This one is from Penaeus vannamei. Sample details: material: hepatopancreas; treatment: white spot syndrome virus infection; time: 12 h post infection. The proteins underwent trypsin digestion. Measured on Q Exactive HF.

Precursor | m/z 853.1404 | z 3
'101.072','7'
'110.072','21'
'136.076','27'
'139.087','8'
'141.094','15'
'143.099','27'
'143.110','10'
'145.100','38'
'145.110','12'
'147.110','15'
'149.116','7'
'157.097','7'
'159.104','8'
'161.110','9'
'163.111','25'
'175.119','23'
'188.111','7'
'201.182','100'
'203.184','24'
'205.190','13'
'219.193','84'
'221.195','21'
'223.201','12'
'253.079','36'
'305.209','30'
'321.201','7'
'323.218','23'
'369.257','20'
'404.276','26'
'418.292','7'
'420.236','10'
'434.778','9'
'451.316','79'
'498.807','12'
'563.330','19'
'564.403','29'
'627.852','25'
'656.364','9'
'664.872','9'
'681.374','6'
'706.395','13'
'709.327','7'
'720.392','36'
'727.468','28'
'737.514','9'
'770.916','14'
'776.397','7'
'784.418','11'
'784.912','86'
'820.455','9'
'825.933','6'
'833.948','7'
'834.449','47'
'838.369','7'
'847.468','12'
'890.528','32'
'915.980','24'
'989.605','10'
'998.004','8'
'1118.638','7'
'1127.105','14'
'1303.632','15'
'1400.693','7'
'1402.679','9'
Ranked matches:
  (itraq8)-K(itraq8)MQEEGQEVYYIK(itraq8), probability 99%
Theoretical neutral mass: 2556.4026 Da
Precursor mass error: -1.3 ppm
Matched intensity: 41%
Bond coverage: 12 of 12
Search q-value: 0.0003
Organism: Penaeus vannamei
Measured neutral mass: 2556.399 Da
Residues whose order the peaks leave open: none
Fragment ions: 451.316 y1, 564.403 y2, 727.468 y3, 890.528 y4, 989.605 y5, 1118.638 y6, 737.514 b1, 369.257 b1 2+, 434.778 b2 2+, 498.807 b3 2+, 563.330 b4 2+, 627.852 b5 2+, 656.364 b6 2+, 720.392 b7 2+, 784.912 b8 2+, 834.449 b9 2+, 915.980 b10 2+, 776.397 b8-NH3 2+, 825.933 b9-NH3 2+, 847.468 parent-NH3 3+, 101.072 Q immonium, 136.076 Y immonium